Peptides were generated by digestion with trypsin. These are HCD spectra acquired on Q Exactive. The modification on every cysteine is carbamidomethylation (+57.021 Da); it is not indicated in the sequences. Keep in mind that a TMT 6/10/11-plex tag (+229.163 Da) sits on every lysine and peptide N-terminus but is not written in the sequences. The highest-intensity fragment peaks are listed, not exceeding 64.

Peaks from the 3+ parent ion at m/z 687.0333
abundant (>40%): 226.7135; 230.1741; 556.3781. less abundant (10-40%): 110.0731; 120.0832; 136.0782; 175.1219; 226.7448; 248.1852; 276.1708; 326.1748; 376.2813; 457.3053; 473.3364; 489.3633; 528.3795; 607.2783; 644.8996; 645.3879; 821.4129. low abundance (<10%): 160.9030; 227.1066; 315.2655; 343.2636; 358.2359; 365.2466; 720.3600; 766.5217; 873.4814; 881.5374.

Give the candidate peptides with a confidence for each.
LNVPLDDNQTITDDTR
Match confidence: almost certain

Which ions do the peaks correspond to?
{"230.1741": "intact tag", "556.3781": "b(3)", "276.1708": "y(2)", "457.3053": "b(2)", "175.1219": "y(1)", "528.3795": "a(3)", "607.2783": "y(5)", "821.4129": "y(7)", "326.1748": "int PLD", "720.3600": "y(6)", "766.5217": "b(5)", "881.5374": "b(6)", "343.2636": "b(1)", "315.2655": "a(1)"}

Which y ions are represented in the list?
y1, y2, y5, y6 and y7.